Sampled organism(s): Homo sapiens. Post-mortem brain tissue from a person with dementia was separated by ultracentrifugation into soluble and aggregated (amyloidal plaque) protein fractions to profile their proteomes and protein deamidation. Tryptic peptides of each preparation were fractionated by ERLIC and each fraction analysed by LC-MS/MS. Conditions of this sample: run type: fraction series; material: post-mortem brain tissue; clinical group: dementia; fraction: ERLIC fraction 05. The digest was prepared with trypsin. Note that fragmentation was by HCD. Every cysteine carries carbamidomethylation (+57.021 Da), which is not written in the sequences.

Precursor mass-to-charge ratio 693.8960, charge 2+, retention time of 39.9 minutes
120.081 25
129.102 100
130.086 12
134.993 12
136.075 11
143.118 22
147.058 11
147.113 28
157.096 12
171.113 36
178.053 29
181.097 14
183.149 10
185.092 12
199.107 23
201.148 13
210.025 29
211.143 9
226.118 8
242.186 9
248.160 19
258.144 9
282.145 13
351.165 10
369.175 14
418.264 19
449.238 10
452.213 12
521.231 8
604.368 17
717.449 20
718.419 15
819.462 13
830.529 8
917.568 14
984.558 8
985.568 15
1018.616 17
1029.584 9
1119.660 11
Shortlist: {"[+42.0106]-GAPTTSLISVAVTK": "99%"}
Monoisotopic mass: 1385.7766 Da | Explained intensity: 45% | Bond coverage: 9 of 13 | Protein's organism: Homo sapiens | Measured neutral mass: 1385.777 Da
Fragment ions:
y_1-H2O 129.102
y_1 147.113
y_7 717.449
y_2 248.160
y_4 418.264
y_6 604.368
y_10 1018.616
y_9 917.568
b_4 369.175
b_5-H2O 452.213
y_1-NH3 130.086
y_11 1119.660
b_4-H2O 351.165
internal-SVA 258.144
y_8 830.529